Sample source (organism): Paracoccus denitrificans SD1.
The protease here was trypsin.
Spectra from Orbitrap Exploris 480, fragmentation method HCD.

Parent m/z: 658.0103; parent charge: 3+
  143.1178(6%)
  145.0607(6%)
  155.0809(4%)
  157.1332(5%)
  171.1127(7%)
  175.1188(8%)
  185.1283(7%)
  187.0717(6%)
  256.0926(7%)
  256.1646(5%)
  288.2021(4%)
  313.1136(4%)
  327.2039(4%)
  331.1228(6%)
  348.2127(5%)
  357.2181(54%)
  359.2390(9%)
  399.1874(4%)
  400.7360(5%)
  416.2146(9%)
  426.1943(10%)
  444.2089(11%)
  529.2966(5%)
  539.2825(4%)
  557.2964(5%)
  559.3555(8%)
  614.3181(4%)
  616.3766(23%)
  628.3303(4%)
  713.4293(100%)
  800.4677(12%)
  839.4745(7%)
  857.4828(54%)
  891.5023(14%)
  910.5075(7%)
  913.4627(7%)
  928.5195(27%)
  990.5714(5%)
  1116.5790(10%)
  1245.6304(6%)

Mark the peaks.
175.1188 (y1 +R), 288.2021 (y2 +L), 359.2390 (y3 +A), 559.3555 (y5 +SL), 616.3766 (y6 +G), 713.4293 (y7 +P), 357.2181 (y7++), 800.4677 (y8 +S), 400.7360 (y8++), 857.4828 (y9 +G), 928.5195 (y10 +A), 1116.5790 (y12 +GM), 1245.6304 (y13 +E), 145.0607 (b2 +GS), 331.1228 (b4 +EG), 444.2089 (b5 +L), 557.2964 (b6 +I), 628.3303 (b7 +A), 913.4627 (b10 +VEG), 348.2127 (y7-H2O++), 839.4745 (y9-H2O), 910.5075 (y10-H2O), 256.0926 (b3-H2O), 313.1136 (b4-H2O), 426.1943 (b5-H2O), 539.2825 (b6-H2O), 416.2146 (a5), 529.2966 (a6), 143.1178 (internal-GL-CO), 155.0809 (internal-PG), 171.1127 (internal-GL), 187.0717 (internal-EG)

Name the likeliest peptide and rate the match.
1. GSEGLIAVEGMAGSPGSLALR	almost certain
Looks chimeric with: ALAAVGFNITAIR, 2+, precursor 658.89. Ions: 185.1283 (b2), 256.1646 (b3), 327.2039 (b4), 891.5023 (y8), 990.5714 (y9)